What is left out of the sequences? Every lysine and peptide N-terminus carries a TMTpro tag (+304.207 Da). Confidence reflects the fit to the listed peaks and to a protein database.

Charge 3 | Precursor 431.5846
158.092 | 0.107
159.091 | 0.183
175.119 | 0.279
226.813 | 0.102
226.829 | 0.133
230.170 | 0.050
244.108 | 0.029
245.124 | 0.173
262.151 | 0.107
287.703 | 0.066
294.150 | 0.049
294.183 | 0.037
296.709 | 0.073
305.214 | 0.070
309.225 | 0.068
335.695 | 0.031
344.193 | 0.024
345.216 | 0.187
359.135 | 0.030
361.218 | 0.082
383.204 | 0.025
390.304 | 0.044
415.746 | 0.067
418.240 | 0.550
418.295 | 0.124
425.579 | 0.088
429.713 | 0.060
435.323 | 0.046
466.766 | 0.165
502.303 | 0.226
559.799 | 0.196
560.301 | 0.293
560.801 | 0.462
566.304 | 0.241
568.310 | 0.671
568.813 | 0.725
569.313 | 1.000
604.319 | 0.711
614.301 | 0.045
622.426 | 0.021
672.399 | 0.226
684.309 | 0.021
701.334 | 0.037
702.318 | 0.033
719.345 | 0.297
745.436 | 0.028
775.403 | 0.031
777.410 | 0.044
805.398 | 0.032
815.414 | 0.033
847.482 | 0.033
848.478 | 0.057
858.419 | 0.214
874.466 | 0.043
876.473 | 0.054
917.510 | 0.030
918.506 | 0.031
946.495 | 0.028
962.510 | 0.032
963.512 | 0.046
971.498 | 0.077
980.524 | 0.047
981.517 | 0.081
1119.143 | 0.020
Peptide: LRDWGVSR (99%)
Mods: only the fixed ones | Theoretical neutral mass: 1291.7322 Da | Error: -0.1 ppm | Intensity explained: 43% | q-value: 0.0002 | Measured neutral mass: 1291.732 Da
Fragment ions: 604.319 = y5+; 418.240 = y4+; 719.345 = y6+; 175.119 = y1+; 672.399 = b3-NH3+; 858.419 = y7-NH3+; 345.216 = b3++; 159.091 = W immonium; 245.124 = y2-NH3+; 466.766 = b5++; 418.295 = b1+; 262.151 = y2+; 158.092 = y1-NH3+; 425.579 = p-H2O+++; 361.218 = y3+; 305.214 = tag ion; 287.703 = b2++; 429.713 = y7-NH3++; 294.150 = y5-NH3++; 390.304 = a1+; 701.334 = y6-H2O+; 702.318 = y6-NH3+; 359.135 = internal DWG; 244.108 = internal WG; 344.193 = y3-NH3+

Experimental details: Proteolysis: trypsin. MS used: Orbitrap Fusion Lumos.